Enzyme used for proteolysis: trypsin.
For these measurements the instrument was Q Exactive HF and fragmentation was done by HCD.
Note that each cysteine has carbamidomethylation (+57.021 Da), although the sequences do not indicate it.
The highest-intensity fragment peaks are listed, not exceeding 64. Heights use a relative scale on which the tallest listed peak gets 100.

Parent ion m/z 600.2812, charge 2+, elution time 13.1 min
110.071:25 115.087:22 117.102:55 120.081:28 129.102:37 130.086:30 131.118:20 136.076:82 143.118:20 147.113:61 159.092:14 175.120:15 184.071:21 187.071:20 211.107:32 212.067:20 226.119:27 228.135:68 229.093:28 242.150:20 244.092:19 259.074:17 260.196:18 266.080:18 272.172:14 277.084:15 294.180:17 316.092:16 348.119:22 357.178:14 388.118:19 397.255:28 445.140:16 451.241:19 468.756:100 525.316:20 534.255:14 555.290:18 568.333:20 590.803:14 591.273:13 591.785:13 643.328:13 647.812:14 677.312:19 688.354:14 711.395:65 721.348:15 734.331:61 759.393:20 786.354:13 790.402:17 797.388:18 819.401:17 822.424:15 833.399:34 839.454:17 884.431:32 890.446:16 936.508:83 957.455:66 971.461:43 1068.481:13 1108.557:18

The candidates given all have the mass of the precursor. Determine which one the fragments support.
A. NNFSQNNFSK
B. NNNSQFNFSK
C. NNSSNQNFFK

Candidate C, NNSSNQNFFK.

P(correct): 0.90
Fragment ions: 147.113: y1, 971.461: y8, 129.102: y1-18, 884.431: y7, 130.086: y1-17, 120.081: immonium F, 229.093: b2, 212.067: b2-17, 797.388: y6, 555.290: y4, 294.180: y2, 534.255: y9-18^2, 591.273: prec-18^2, 1068.481: y9-17